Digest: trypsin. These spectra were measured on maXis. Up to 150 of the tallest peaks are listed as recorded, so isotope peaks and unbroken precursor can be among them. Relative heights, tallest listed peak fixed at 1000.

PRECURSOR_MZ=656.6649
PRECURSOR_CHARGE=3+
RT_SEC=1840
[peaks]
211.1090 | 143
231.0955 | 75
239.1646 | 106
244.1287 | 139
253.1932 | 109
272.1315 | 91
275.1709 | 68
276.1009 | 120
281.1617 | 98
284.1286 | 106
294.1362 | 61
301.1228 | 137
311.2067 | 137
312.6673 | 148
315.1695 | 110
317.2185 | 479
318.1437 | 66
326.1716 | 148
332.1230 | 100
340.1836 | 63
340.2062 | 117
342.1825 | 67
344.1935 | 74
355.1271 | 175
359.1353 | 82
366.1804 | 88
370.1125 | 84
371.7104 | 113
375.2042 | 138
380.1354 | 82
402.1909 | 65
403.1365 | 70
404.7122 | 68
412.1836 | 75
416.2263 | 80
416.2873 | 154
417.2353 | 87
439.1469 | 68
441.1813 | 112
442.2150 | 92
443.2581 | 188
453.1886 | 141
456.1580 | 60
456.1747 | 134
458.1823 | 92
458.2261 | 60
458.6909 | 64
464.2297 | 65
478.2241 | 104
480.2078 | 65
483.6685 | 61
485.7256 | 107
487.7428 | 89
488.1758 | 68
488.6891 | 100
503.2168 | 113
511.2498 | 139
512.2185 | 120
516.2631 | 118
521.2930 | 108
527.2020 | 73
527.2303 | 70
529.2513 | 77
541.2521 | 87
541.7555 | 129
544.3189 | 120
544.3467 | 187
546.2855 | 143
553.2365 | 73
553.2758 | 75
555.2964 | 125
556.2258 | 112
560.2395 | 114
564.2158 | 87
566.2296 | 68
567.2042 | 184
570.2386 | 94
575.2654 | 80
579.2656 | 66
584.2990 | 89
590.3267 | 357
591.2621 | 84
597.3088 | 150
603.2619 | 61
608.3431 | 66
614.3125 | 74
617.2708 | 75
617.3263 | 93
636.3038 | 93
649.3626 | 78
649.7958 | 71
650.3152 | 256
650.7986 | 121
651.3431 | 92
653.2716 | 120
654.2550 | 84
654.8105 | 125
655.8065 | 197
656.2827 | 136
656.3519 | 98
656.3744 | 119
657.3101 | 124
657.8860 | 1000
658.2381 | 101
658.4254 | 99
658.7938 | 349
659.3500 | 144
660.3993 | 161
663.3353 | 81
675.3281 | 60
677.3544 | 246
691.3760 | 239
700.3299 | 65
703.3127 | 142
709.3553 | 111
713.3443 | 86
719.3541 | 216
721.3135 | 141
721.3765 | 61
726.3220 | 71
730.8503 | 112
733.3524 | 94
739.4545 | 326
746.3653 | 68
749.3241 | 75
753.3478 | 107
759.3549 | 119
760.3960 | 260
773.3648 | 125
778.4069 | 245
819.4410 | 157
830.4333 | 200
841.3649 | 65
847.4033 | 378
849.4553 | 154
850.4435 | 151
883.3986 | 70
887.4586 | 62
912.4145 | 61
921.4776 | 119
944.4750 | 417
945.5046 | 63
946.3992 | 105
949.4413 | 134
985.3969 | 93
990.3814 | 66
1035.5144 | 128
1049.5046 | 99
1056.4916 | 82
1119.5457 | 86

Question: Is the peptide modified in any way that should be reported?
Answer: Reportable modification: yes; oxidation on M13.

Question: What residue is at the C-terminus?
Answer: Residue: lysine (K).

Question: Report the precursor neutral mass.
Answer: It comes to 1966.973 Da, via (m/z − 1.00728) × 3.

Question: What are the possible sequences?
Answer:
1. KSQVFSTAADNQM[Oxidation]QVGIK (confidence 0.99)

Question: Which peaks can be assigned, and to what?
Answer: 244.13 TAA internal, 317.22 y3, 344.19 b3, 375.20 QVF internal, 416.23 b8-H2O^2+, 416.29 y4, 443.26 b4, 544.35 y5, 590.33 b5, 649.36 a6, 659.35 b6-H2O, 677.35 b6, 691.38 y6, 760.40 b7-H2O, 778.41 b7, 819.44 y7, 849.46 b8, 1035.51 b10, 1119.55 y10

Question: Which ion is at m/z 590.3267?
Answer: The m/z 590.3267 peak is b5, meaning the first 5 residues (KSQVF), charge 1+.

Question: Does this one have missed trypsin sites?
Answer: The count is 1, after K1.

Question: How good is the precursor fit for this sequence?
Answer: Using the theoretical m/z of 656.6667, one obtains an error of -2.7 ppm.

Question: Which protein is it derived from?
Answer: Heat shock 70 kDa protein 9, mitochondrial (HSP70-9, Q8GUM2), residues 466 to 483; number of other genes with the same peptide: 1.